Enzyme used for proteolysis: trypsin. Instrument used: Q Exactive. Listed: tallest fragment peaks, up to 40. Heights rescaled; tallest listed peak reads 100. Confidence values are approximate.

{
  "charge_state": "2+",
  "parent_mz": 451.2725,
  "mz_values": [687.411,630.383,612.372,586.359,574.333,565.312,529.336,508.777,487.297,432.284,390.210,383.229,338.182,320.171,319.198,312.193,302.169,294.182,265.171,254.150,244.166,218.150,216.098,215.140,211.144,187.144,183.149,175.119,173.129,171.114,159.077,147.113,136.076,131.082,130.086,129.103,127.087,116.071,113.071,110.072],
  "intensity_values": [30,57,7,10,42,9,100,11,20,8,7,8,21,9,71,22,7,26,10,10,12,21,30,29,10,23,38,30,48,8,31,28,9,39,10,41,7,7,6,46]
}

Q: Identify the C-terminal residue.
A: K = lysine.

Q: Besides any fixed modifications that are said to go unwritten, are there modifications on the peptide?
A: None to report.

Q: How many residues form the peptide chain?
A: 9 amino acid residues.

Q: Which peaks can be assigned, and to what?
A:
| m/z | ion |
|---|---|
| 129.103 | y1-H2O |
| 130.086 | y1-NH3 |
| 131.082 | a2 |
| 147.113 | y1 |
| 159.077 | b2 |
| 183.149 | internal PI-CO |
| 187.144 | internal IT-CO |
| 211.144 | internal PI |
| 215.140 | internal IT |
| 218.150 | y2 |
| 244.166 | a3 |
| 254.150 | b3-H2O |
| 265.171 | y5++ |
| 294.182 | internal ITP-H2O |
| 302.169 | y3-NH3 |
| 312.193 | internal ITP |
| 319.198 | y3 |
| 383.229 | internal PITA |
| 432.284 | y4 |
| 529.336 | y5 |
| 612.372 | y6-H2O |
| 630.383 | y6 |

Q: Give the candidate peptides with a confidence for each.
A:
  ASITPITAK [very high, 99%]

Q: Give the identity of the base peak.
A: The peak at m/z 529.336 is y5: the last 5 residues (PITAK), charge 1+.

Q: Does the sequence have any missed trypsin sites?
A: It has none.